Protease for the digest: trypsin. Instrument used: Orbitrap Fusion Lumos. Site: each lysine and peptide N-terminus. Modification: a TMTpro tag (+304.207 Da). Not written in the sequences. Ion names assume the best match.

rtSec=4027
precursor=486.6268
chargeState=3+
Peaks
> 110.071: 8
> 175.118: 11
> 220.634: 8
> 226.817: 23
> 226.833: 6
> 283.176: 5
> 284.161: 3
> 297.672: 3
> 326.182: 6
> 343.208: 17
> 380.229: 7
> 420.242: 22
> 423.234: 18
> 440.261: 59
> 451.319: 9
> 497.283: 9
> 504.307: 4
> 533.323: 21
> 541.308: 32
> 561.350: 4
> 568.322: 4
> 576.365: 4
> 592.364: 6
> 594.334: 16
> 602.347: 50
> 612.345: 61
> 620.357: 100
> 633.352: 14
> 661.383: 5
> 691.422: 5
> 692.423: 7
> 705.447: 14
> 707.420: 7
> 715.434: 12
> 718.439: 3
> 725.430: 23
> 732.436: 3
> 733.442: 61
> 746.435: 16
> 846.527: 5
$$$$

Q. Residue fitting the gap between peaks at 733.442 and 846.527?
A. gap=113.085; residue=leucine or isoleucine (L/I); residue mass=113.084

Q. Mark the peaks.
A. 175.118 [y(1)+]; 343.208 [y(3)+]; 440.261 [y(4)+]; 220.634 [y(4)++]; 541.308 [y(5)+]; 612.345 [y(6)+]; 725.430 [y(7)+]; 420.242 [b(1)+]; 533.323 [b(2)+]; 620.357 [b(3)+]; 733.442 [b(4)+]; 846.527 [b(5)+]; 326.182 [y(3)-NH3+]; 423.234 [y(4)-NH3+]; 594.334 [y(6)-H2O+]; 297.672 [y(6)-H2O++]; 707.420 [y(7)-H2O+]; 602.347 [b(3)-H2O+]; 715.434 [b(4)-H2O+]; 592.364 [a(3)+]; 705.447 [a(4)+]

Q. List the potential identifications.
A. DLSIIATPPAR (99%)

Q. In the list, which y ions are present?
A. y1, y3, y4, y5, y6 and y7.

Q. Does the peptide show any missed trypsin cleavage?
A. No.